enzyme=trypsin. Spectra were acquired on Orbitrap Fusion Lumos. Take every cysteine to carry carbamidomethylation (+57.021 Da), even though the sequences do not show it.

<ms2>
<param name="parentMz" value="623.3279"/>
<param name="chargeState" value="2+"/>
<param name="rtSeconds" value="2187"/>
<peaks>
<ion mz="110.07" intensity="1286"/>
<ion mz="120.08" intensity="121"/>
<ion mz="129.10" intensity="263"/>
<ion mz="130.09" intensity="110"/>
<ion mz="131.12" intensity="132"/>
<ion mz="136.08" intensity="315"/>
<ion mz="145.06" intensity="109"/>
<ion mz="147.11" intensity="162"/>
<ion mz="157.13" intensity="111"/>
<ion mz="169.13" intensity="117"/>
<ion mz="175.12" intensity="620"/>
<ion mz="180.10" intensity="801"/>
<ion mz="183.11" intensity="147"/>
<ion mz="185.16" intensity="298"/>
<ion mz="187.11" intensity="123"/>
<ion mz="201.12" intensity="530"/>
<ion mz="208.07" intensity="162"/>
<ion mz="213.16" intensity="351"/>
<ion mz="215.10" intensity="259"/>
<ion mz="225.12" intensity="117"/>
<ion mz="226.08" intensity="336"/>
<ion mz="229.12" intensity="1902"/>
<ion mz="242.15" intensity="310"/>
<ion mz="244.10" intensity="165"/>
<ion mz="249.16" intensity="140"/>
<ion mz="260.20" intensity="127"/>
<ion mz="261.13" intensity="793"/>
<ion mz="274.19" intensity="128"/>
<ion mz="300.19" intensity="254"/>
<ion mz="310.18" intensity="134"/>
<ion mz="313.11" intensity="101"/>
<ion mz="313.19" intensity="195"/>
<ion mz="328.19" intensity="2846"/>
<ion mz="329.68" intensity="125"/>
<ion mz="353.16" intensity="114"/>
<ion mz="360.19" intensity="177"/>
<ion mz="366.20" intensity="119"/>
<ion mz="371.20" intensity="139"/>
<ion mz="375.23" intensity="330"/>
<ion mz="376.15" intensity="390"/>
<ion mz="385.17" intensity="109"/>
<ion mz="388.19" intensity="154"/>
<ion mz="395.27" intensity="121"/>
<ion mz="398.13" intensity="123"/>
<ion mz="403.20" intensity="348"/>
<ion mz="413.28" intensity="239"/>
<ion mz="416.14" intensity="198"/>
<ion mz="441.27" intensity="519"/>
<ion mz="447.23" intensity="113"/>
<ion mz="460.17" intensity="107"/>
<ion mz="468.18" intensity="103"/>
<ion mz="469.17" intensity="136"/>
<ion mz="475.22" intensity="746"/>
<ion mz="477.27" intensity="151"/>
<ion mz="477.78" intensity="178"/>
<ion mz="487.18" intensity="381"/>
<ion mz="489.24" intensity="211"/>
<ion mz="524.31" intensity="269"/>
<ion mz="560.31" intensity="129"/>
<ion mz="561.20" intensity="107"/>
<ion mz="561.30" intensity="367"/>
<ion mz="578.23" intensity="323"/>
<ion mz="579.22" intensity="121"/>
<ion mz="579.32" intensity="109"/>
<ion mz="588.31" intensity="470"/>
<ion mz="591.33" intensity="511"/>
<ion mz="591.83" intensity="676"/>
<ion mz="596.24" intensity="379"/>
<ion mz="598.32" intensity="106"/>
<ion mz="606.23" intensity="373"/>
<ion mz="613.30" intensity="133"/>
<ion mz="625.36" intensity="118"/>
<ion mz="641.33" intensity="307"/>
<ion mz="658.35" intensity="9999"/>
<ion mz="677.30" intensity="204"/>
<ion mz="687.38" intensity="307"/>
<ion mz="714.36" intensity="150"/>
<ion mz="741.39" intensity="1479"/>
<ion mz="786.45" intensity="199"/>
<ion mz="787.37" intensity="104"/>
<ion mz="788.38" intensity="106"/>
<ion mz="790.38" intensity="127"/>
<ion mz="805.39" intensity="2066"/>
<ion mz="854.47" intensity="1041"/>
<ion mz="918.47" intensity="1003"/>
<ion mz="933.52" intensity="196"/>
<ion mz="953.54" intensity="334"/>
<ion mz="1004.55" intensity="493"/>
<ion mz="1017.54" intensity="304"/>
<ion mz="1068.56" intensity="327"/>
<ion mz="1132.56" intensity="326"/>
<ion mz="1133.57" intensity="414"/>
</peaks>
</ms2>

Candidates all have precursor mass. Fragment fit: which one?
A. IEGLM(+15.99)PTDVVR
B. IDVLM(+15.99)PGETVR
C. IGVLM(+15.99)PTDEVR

Answer B: IDVLM(+15.99)PGETVR.

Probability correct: 99%
Fragment assignments: 658.35 -> y6 | 328.19 -> b3 | 805.39 -> y7 | 229.12 -> b2 | 741.39 -> y7-CH4SO | 854.47 -> y8-CH4SO | 918.47 -> y8 | 261.13 -> int. LM(+15.99) | 475.22 -> int. DVLM(+15.99) | 591.83 -> prec-CH4SO(2+) M+1 | 175.12 -> y1 | 201.12 -> a2 | 441.27 -> b4 | 591.33 -> prec-CH4SO(2+) | 588.31 -> b5 | 1133.57 -> y10 M+1 | 561.30 -> y5 | 213.16 -> int. VL | 403.20 -> y7(2+) | 953.54 -> y9-CH4SO | 375.23 -> y3 | 1068.56 -> y10-CH4SO | 1132.56 -> y10 | 641.33 -> y6-NH3 | 1017.54 -> y9 | 185.16 -> int. VL-CO | 524.31 -> b5-CH4SO | 215.10 -> int. DV | 300.19 -> a3 | 413.28 -> a4 | 360.19 -> int. VLM(+15.99) | 371.20 -> y7-CH4SO(2+) | 310.18 -> b3-H2O | 560.31 -> a5 | 274.19 -> y2 | 329.68 -> y6(2+) | 187.11 -> int. DV-CO | 385.17 -> int. PGET | 788.38 -> y7-H2O M+1 | 787.37 -> y7-H2O
Further peaks fit a co-eluting peptide: LQAFVVPSQTR, charge 2, m/z 623.35; its peaks: 242.15 -> b2 | 313.19 -> b3 | 687.38 -> y6 | 786.45 -> y7 | 933.52 -> y8 | 1004.55 -> y9